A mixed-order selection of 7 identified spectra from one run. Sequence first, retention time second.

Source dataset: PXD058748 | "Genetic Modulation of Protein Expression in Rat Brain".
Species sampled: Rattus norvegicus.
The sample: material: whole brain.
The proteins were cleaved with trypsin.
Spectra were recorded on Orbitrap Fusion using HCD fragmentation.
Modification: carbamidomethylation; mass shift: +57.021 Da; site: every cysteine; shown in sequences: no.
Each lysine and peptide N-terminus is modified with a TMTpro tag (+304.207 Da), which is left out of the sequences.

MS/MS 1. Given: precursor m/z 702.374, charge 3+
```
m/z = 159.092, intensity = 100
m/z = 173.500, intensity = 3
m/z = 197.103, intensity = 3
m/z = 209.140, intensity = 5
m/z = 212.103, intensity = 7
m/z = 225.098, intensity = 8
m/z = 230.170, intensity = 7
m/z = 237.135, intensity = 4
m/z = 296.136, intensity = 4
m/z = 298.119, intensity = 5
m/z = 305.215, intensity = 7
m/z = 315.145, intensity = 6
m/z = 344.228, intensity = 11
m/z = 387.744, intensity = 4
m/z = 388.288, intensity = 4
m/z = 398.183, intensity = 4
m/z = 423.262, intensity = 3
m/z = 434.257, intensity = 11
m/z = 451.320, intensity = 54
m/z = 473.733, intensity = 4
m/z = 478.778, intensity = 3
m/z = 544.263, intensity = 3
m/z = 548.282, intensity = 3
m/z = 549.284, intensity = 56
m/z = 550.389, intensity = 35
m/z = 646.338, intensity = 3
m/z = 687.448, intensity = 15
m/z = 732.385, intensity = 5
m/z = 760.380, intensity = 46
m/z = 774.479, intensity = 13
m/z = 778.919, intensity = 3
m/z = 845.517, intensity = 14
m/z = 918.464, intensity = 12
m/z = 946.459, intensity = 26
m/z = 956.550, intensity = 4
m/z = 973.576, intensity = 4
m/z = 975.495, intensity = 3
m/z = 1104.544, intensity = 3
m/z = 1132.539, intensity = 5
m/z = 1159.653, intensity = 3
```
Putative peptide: EDPNWWQASHVK
Est. probability: 99%
Interpreted peaks:
```
m/z = 159.092, intensity = 100, annotation = imm. W
m/z = 173.500, intensity = 3, annotation = ?
m/z = 197.103, intensity = 3, annotation = int(SH-CO)
m/z = 209.140, intensity = 5, annotation = int(HV-CO)
m/z = 212.103, intensity = 7, annotation = int(PN)
m/z = 225.098, intensity = 8, annotation = int(SH)
m/z = 230.170, intensity = 7, annotation = ?
m/z = 237.135, intensity = 4, annotation = int(HV)
m/z = 296.136, intensity = 4, annotation = int(ASH)
m/z = 298.119, intensity = 5, annotation = ?
m/z = 305.215, intensity = 7, annotation = whole tag
m/z = 315.145, intensity = 6, annotation = int(WQ)
m/z = 344.228, intensity = 11, annotation = y3++
m/z = 387.744, intensity = 4, annotation = y4++
m/z = 388.288, intensity = 4, annotation = ?
m/z = 398.183, intensity = 4, annotation = int(PNW)
m/z = 423.262, intensity = 3, annotation = y5++
m/z = 434.257, intensity = 11, annotation = b1
m/z = 451.320, intensity = 54, annotation = y1
m/z = 473.733, intensity = 4, annotation = ?
m/z = 478.778, intensity = 3, annotation = y6-NH3++
m/z = 544.263, intensity = 3, annotation = ?
m/z = 548.282, intensity = 3, annotation = ?
m/z = 549.284, intensity = 56, annotation = b2
m/z = 550.389, intensity = 35, annotation = y2
m/z = 646.338, intensity = 3, annotation = b3
m/z = 687.448, intensity = 15, annotation = y3
m/z = 732.385, intensity = 5, annotation = a4
m/z = 760.380, intensity = 46, annotation = b4
m/z = 774.479, intensity = 13, annotation = y4
m/z = 778.919, intensity = 3, annotation = y10++
m/z = 845.517, intensity = 14, annotation = y5
m/z = 918.464, intensity = 12, annotation = a5
m/z = 946.459, intensity = 26, annotation = b5
m/z = 956.550, intensity = 4, annotation = y6-NH3
m/z = 973.576, intensity = 4, annotation = y6
m/z = 975.495, intensity = 3, annotation = ?
m/z = 1104.544, intensity = 3, annotation = a6
m/z = 1132.539, intensity = 5, annotation = b6
m/z = 1159.653, intensity = 3, annotation = y7
```
RT (min): 55.5

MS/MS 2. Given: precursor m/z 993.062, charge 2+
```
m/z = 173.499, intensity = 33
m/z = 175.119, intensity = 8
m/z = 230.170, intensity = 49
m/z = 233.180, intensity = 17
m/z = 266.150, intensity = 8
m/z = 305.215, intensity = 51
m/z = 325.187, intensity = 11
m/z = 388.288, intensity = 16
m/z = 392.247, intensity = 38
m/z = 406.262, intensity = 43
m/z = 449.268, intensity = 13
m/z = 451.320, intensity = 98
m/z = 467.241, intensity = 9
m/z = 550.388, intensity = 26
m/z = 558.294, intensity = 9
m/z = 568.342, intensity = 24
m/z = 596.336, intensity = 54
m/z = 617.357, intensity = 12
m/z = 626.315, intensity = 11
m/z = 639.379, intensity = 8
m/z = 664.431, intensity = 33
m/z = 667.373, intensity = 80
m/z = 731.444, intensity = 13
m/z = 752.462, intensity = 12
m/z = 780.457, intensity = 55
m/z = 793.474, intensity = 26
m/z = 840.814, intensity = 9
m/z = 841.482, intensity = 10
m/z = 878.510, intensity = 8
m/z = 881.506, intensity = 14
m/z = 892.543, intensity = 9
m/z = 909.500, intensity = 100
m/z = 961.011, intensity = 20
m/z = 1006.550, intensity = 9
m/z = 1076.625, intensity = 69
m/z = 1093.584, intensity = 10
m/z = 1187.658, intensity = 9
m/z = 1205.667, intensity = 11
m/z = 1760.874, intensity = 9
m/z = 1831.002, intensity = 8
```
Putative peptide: SGFALEPSVENVK
Est. probability: 99%
Interpreted peaks:
```
m/z = 173.499, intensity = 33, annotation = ?
m/z = 175.119, intensity = 8, annotation = ?
m/z = 230.170, intensity = 49, annotation = ?
m/z = 233.180, intensity = 17, annotation = ?
m/z = 266.150, intensity = 8, annotation = ?
m/z = 305.215, intensity = 51, annotation = whole tag
m/z = 325.187, intensity = 11, annotation = ?
m/z = 388.288, intensity = 16, annotation = ?
m/z = 392.247, intensity = 38, annotation = b1
m/z = 406.262, intensity = 43, annotation = ?
m/z = 449.268, intensity = 13, annotation = b2
m/z = 451.320, intensity = 98, annotation = y1
m/z = 467.241, intensity = 9, annotation = ?
m/z = 550.388, intensity = 26, annotation = y2
m/z = 558.294, intensity = 9, annotation = ?
m/z = 568.342, intensity = 24, annotation = a3
m/z = 596.336, intensity = 54, annotation = b3
m/z = 617.357, intensity = 12, annotation = ?
m/z = 626.315, intensity = 11, annotation = int(PSVENV)
m/z = 639.379, intensity = 8, annotation = a4
m/z = 664.431, intensity = 33, annotation = y3
m/z = 667.373, intensity = 80, annotation = b4
m/z = 731.444, intensity = 13, annotation = ?
m/z = 752.462, intensity = 12, annotation = a5
m/z = 780.457, intensity = 55, annotation = b5
m/z = 793.474, intensity = 26, annotation = y4
m/z = 840.814, intensity = 9, annotation = ?
m/z = 841.482, intensity = 10, annotation = ?
m/z = 878.510, intensity = 8, annotation = ?
m/z = 881.506, intensity = 14, annotation = a6
m/z = 892.543, intensity = 9, annotation = y5
m/z = 909.500, intensity = 100, annotation = b6
m/z = 961.011, intensity = 20, annotation = ?
m/z = 1006.550, intensity = 9, annotation = b7
m/z = 1076.625, intensity = 69, annotation = y7
m/z = 1093.584, intensity = 10, annotation = b8
m/z = 1187.658, intensity = 9, annotation = y8-H2O
m/z = 1205.667, intensity = 11, annotation = y8
m/z = 1760.874, intensity = 9, annotation = ?
m/z = 1831.002, intensity = 8, annotation = ?
```
RT (min): 70.5

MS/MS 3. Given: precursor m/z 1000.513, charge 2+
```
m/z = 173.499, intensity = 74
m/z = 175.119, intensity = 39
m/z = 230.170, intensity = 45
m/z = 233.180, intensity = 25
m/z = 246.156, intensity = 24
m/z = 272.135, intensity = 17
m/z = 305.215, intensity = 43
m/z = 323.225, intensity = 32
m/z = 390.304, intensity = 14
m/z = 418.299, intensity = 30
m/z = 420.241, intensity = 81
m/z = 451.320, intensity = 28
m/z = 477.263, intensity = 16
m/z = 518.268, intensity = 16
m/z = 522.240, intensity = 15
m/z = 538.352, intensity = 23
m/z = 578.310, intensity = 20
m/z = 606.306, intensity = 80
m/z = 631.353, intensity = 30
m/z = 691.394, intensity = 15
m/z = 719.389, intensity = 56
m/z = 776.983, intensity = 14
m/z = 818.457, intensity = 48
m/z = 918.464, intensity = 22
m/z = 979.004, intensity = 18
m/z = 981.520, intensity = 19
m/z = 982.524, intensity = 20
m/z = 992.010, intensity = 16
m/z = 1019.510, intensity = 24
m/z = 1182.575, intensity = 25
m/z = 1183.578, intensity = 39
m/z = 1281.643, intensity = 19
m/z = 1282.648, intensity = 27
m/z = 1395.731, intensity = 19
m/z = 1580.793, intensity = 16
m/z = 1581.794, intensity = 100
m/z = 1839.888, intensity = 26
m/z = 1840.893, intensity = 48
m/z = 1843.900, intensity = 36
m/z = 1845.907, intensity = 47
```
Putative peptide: DGEIVYTGTELTQNR
Est. probability: 99%
Interpreted peaks:
```
m/z = 173.499, intensity = 74, annotation = ?
m/z = 175.119, intensity = 39, annotation = y1
m/z = 230.170, intensity = 45, annotation = ?
m/z = 233.180, intensity = 25, annotation = ?
m/z = 246.156, intensity = 24, annotation = ?
m/z = 272.135, intensity = 17, annotation = y2-NH3
m/z = 305.215, intensity = 43, annotation = whole tag
m/z = 323.225, intensity = 32, annotation = ?
m/z = 390.304, intensity = 14, annotation = ?
m/z = 418.299, intensity = 30, annotation = ?
m/z = 420.241, intensity = 81, annotation = b1
m/z = 451.320, intensity = 28, annotation = ?
m/z = 477.263, intensity = 16, annotation = b2
m/z = 518.268, intensity = 16, annotation = y4
m/z = 522.240, intensity = 15, annotation = ?
m/z = 538.352, intensity = 23, annotation = ?
m/z = 578.310, intensity = 20, annotation = a3
m/z = 606.306, intensity = 80, annotation = b3
m/z = 631.353, intensity = 30, annotation = y5
m/z = 691.394, intensity = 15, annotation = a4
m/z = 719.389, intensity = 56, annotation = b4
m/z = 776.983, intensity = 14, annotation = ?
m/z = 818.457, intensity = 48, annotation = b5
m/z = 918.464, intensity = 22, annotation = y8
m/z = 979.004, intensity = 18, annotation = ?
m/z = 981.520, intensity = 19, annotation = b6
m/z = 982.524, intensity = 20, annotation = b6 iso1
m/z = 992.010, intensity = 16, annotation = prec-NH3++
m/z = 1019.510, intensity = 24, annotation = y9
m/z = 1182.575, intensity = 25, annotation = y10
m/z = 1183.578, intensity = 39, annotation = ?
m/z = 1281.643, intensity = 19, annotation = y11
m/z = 1282.648, intensity = 27, annotation = y11 iso1
m/z = 1395.731, intensity = 19, annotation = ?
m/z = 1580.793, intensity = 16, annotation = y14
m/z = 1581.794, intensity = 100, annotation = ?
m/z = 1839.888, intensity = 26, annotation = ?
m/z = 1840.893, intensity = 48, annotation = ?
m/z = 1843.900, intensity = 36, annotation = ?
m/z = 1845.907, intensity = 47, annotation = ?
```
RT (min): 52.8

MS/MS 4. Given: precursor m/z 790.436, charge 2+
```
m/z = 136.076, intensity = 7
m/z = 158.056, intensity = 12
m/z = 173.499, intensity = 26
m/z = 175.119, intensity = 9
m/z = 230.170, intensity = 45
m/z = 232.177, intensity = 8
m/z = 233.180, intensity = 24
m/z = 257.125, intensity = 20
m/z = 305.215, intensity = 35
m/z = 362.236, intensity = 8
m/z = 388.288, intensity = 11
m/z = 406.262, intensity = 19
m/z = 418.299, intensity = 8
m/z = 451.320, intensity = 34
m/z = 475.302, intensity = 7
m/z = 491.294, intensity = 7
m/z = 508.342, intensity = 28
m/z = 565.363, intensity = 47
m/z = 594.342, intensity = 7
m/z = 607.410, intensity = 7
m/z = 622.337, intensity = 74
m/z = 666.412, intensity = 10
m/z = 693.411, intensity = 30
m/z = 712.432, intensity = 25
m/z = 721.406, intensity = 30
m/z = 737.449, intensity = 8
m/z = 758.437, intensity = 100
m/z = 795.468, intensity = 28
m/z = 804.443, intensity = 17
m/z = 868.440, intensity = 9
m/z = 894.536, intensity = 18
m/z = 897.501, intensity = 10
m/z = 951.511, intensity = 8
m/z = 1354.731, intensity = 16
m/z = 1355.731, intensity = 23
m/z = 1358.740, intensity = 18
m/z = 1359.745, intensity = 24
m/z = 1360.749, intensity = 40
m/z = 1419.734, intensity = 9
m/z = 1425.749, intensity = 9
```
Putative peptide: TTDVM[+15.9949]FGGK
Est. probability: 99%
Interpreted peaks:
```
m/z = 136.076, intensity = 7, annotation = ?
m/z = 158.056, intensity = 12, annotation = ?
m/z = 173.499, intensity = 26, annotation = ?
m/z = 175.119, intensity = 9, annotation = ?
m/z = 230.170, intensity = 45, annotation = ?
m/z = 232.177, intensity = 8, annotation = ?
m/z = 233.180, intensity = 24, annotation = ?
m/z = 257.125, intensity = 20, annotation = ?
m/z = 305.215, intensity = 35, annotation = whole tag
m/z = 362.236, intensity = 8, annotation = ?
m/z = 388.288, intensity = 11, annotation = ?
m/z = 406.262, intensity = 19, annotation = b1
m/z = 418.299, intensity = 8, annotation = ?
m/z = 451.320, intensity = 34, annotation = y1
m/z = 475.302, intensity = 7, annotation = ?
m/z = 491.294, intensity = 7, annotation = ?
m/z = 508.342, intensity = 28, annotation = y2
m/z = 565.363, intensity = 47, annotation = y3
m/z = 594.342, intensity = 7, annotation = a3
m/z = 607.410, intensity = 7, annotation = ?
m/z = 622.337, intensity = 74, annotation = b3
m/z = 666.412, intensity = 10, annotation = ?
m/z = 693.411, intensity = 30, annotation = a4
m/z = 712.432, intensity = 25, annotation = y4
m/z = 721.406, intensity = 30, annotation = b4
m/z = 737.449, intensity = 8, annotation = ?
m/z = 758.437, intensity = 100, annotation = prec-CH4SO++
m/z = 795.468, intensity = 28, annotation = y5-CH4SO
m/z = 804.443, intensity = 17, annotation = b5-CH4SO
m/z = 868.440, intensity = 9, annotation = b5
m/z = 894.536, intensity = 18, annotation = y6-CH4SO
m/z = 897.501, intensity = 10, annotation = ?
m/z = 951.511, intensity = 8, annotation = b6-CH4SO
m/z = 1354.731, intensity = 16, annotation = ?
m/z = 1355.731, intensity = 23, annotation = ?
m/z = 1358.740, intensity = 18, annotation = ?
m/z = 1359.745, intensity = 24, annotation = ?
m/z = 1360.749, intensity = 40, annotation = ?
m/z = 1419.734, intensity = 9, annotation = ?
m/z = 1425.749, intensity = 9, annotation = ?
```
RT (min): 41.8

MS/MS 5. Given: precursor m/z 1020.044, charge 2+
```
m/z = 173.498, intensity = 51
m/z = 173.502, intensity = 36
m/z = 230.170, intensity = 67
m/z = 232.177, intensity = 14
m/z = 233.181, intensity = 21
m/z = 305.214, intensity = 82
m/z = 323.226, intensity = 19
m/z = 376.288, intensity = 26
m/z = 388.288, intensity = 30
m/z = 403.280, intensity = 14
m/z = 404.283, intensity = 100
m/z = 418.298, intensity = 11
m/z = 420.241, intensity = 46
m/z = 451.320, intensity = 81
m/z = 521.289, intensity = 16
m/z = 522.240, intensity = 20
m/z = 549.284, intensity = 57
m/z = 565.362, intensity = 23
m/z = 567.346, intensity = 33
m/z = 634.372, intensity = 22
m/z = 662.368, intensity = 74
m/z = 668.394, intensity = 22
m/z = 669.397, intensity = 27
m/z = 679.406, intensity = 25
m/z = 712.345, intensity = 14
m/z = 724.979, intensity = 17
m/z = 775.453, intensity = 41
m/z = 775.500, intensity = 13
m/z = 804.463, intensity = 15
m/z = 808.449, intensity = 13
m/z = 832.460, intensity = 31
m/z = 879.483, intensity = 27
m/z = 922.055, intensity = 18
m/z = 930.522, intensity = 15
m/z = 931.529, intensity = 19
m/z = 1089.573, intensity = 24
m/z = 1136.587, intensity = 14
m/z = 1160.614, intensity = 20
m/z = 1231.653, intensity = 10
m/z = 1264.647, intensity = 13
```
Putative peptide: DELIQDAAAENNK
Est. probability: 99%
Interpreted peaks:
```
m/z = 173.498, intensity = 51, annotation = ?
m/z = 173.502, intensity = 36, annotation = ?
m/z = 230.170, intensity = 67, annotation = ?
m/z = 232.177, intensity = 14, annotation = ?
m/z = 233.181, intensity = 21, annotation = ?
m/z = 305.214, intensity = 82, annotation = whole tag
m/z = 323.226, intensity = 19, annotation = ?
m/z = 376.288, intensity = 26, annotation = ?
m/z = 388.288, intensity = 30, annotation = ?
m/z = 403.280, intensity = 14, annotation = ?
m/z = 404.283, intensity = 100, annotation = ?
m/z = 418.298, intensity = 11, annotation = ?
m/z = 420.241, intensity = 46, annotation = b1
m/z = 451.320, intensity = 81, annotation = y1
m/z = 521.289, intensity = 16, annotation = a2
m/z = 522.240, intensity = 20, annotation = ?
m/z = 549.284, intensity = 57, annotation = b2
m/z = 565.362, intensity = 23, annotation = y2
m/z = 567.346, intensity = 33, annotation = ?
m/z = 634.372, intensity = 22, annotation = a3
m/z = 662.368, intensity = 74, annotation = b3
m/z = 668.394, intensity = 22, annotation = ?
m/z = 669.397, intensity = 27, annotation = ?
m/z = 679.406, intensity = 25, annotation = y3
m/z = 712.345, intensity = 14, annotation = ?
m/z = 724.979, intensity = 17, annotation = ?
m/z = 775.453, intensity = 41, annotation = b4
m/z = 775.500, intensity = 13, annotation = ?
m/z = 804.463, intensity = 15, annotation = ?
m/z = 808.449, intensity = 13, annotation = y4
m/z = 832.460, intensity = 31, annotation = ?
m/z = 879.483, intensity = 27, annotation = y5
m/z = 922.055, intensity = 18, annotation = ?
m/z = 930.522, intensity = 15, annotation = ?
m/z = 931.529, intensity = 19, annotation = ?
m/z = 1089.573, intensity = 24, annotation = b7
m/z = 1136.587, intensity = 14, annotation = y8
m/z = 1160.614, intensity = 20, annotation = b8
m/z = 1231.653, intensity = 10, annotation = b9
m/z = 1264.647, intensity = 13, annotation = y9
```
RT (min): 52.2

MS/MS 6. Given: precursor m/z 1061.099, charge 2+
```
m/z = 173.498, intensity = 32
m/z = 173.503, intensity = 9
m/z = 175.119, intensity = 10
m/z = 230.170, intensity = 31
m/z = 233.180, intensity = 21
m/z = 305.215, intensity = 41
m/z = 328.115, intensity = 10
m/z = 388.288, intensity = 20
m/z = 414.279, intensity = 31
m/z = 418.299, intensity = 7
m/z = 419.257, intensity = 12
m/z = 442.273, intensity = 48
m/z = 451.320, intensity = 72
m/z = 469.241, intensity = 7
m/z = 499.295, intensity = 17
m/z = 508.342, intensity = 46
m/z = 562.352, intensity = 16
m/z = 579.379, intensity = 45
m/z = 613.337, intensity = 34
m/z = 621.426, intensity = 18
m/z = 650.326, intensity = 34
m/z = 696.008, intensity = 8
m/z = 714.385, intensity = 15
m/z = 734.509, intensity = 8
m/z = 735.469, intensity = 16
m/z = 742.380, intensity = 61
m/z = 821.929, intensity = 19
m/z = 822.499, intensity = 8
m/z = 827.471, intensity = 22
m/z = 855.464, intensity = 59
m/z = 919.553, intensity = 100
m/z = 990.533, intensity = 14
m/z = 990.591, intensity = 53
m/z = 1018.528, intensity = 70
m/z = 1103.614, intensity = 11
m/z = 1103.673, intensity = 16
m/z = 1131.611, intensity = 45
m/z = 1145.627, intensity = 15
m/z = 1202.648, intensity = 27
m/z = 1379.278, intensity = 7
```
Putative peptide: HGNEIYIAPSGVQK
Est. probability: 99%
Interpreted peaks:
```
m/z = 173.498, intensity = 32, annotation = ?
m/z = 173.503, intensity = 9, annotation = ?
m/z = 175.119, intensity = 10, annotation = ?
m/z = 230.170, intensity = 31, annotation = ?
m/z = 233.180, intensity = 21, annotation = ?
m/z = 305.215, intensity = 41, annotation = whole tag
m/z = 328.115, intensity = 10, annotation = ?
m/z = 388.288, intensity = 20, annotation = ?
m/z = 414.279, intensity = 31, annotation = a1
m/z = 418.299, intensity = 7, annotation = ?
m/z = 419.257, intensity = 12, annotation = ?
m/z = 442.273, intensity = 48, annotation = b1
m/z = 451.320, intensity = 72, annotation = y1
m/z = 469.241, intensity = 7, annotation = int(PSGVQ)
m/z = 499.295, intensity = 17, annotation = b2
m/z = 508.342, intensity = 46, annotation = ?
m/z = 562.352, intensity = 16, annotation = y2-NH3
m/z = 579.379, intensity = 45, annotation = y2
m/z = 613.337, intensity = 34, annotation = b3
m/z = 621.426, intensity = 18, annotation = ?
m/z = 650.326, intensity = 34, annotation = ?
m/z = 696.008, intensity = 8, annotation = ?
m/z = 714.385, intensity = 15, annotation = a4
m/z = 734.509, intensity = 8, annotation = ?
m/z = 735.469, intensity = 16, annotation = y4
m/z = 742.380, intensity = 61, annotation = b4
m/z = 821.929, intensity = 19, annotation = ?
m/z = 822.499, intensity = 8, annotation = y5
m/z = 827.471, intensity = 22, annotation = a5
m/z = 855.464, intensity = 59, annotation = b5
m/z = 919.553, intensity = 100, annotation = y6
m/z = 990.533, intensity = 14, annotation = a6
m/z = 990.591, intensity = 53, annotation = y7
m/z = 1018.528, intensity = 70, annotation = b6
m/z = 1103.614, intensity = 11, annotation = a7
m/z = 1103.673, intensity = 16, annotation = y8
m/z = 1131.611, intensity = 45, annotation = b7
m/z = 1145.627, intensity = 15, annotation = ?
m/z = 1202.648, intensity = 27, annotation = b8
m/z = 1379.278, intensity = 7, annotation = ?
```
RT (min): 44.9

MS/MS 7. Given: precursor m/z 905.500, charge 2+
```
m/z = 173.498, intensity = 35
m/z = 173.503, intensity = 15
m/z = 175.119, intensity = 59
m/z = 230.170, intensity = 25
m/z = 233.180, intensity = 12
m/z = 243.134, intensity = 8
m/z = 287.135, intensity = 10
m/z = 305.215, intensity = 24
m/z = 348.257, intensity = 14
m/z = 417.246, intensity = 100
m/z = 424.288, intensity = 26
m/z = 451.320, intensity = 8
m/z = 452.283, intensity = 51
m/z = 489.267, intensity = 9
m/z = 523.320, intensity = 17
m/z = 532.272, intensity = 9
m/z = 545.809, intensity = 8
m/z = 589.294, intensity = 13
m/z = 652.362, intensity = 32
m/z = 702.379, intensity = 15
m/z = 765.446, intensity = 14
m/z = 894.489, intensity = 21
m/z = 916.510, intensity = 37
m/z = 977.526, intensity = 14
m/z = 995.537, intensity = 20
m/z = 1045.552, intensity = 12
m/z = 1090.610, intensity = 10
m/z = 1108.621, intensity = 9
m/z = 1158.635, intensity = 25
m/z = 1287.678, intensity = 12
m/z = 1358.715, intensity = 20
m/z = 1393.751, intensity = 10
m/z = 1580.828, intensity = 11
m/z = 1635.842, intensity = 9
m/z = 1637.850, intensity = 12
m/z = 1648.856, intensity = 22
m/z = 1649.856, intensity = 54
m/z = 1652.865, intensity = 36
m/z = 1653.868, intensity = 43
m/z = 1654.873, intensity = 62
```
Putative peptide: FAELETILGDIER
Est. probability: 99%
Interpreted peaks:
```
m/z = 173.498, intensity = 35, annotation = ?
m/z = 173.503, intensity = 15, annotation = ?
m/z = 175.119, intensity = 59, annotation = y1
m/z = 230.170, intensity = 25, annotation = ?
m/z = 233.180, intensity = 12, annotation = ?
m/z = 243.134, intensity = 8, annotation = int(EL)
m/z = 287.135, intensity = 10, annotation = y2-NH3
m/z = 305.215, intensity = 24, annotation = whole tag
m/z = 348.257, intensity = 14, annotation = ?
m/z = 417.246, intensity = 100, annotation = y3
m/z = 424.288, intensity = 26, annotation = a1
m/z = 451.320, intensity = 8, annotation = ?
m/z = 452.283, intensity = 51, annotation = b1
m/z = 489.267, intensity = 9, annotation = ?
m/z = 523.320, intensity = 17, annotation = b2
m/z = 532.272, intensity = 9, annotation = y4
m/z = 545.809, intensity = 8, annotation = ?
m/z = 589.294, intensity = 13, annotation = y5
m/z = 652.362, intensity = 32, annotation = b3
m/z = 702.379, intensity = 15, annotation = y6
m/z = 765.446, intensity = 14, annotation = b4
m/z = 894.489, intensity = 21, annotation = b5
m/z = 916.510, intensity = 37, annotation = y8
m/z = 977.526, intensity = 14, annotation = b6-H2O
m/z = 995.537, intensity = 20, annotation = b6
m/z = 1045.552, intensity = 12, annotation = y9
m/z = 1090.610, intensity = 10, annotation = b7-H2O
m/z = 1108.621, intensity = 9, annotation = b7
m/z = 1158.635, intensity = 25, annotation = y10
m/z = 1287.678, intensity = 12, annotation = y11
m/z = 1358.715, intensity = 20, annotation = y12
m/z = 1393.751, intensity = 10, annotation = b10
m/z = 1580.828, intensity = 11, annotation = ?
m/z = 1635.842, intensity = 9, annotation = ?
m/z = 1637.850, intensity = 12, annotation = ?
m/z = 1648.856, intensity = 22, annotation = ?
m/z = 1649.856, intensity = 54, annotation = ?
m/z = 1652.865, intensity = 36, annotation = ?
m/z = 1653.868, intensity = 43, annotation = ?
m/z = 1654.873, intensity = 62, annotation = ?
```
RT (min): 101.0